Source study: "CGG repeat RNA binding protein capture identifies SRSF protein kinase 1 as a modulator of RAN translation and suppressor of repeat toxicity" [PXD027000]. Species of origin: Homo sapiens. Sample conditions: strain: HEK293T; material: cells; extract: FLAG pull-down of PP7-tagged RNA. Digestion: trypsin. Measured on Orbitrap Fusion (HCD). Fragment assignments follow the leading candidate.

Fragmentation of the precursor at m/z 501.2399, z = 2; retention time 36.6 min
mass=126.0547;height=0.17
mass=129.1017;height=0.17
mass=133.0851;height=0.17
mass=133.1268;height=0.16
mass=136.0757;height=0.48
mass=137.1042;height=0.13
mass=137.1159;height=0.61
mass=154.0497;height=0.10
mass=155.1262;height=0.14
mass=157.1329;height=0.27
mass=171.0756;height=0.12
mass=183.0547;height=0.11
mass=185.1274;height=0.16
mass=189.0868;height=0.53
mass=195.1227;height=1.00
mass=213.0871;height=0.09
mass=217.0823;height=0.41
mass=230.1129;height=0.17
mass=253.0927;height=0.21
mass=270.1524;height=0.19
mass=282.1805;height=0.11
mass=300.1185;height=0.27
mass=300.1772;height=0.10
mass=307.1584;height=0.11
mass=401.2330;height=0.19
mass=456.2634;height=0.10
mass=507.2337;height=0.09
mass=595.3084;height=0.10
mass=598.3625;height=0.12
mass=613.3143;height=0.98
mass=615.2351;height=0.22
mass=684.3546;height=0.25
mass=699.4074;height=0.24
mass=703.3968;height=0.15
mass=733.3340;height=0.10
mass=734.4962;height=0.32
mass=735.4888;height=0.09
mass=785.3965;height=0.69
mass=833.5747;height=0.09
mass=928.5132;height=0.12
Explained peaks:
y5	613.3143
y7	785.3965
a2	189.0868
Y immonium	136.0757
b2	217.0823
b3-H2O	300.1185
y6	684.3546
y3	401.2330
y1-H2O	133.1268
y5++	307.1584
y5-H2O	595.3084
internal PD	213.0871
Top candidate: SETAPDSYK[+4.0251]
Confidence in the match: 99%
Other possibilities: none found
Modified residues: a SILAC label on K9
Molecular formula: C42H60[2H]4N10O18
Calculated monoisotopic mass: 1000.4651 Da
Precursor mass error: +0.1 ppm
Matched intensity: 43%
Backbone bonds with an ion: 4 of 8
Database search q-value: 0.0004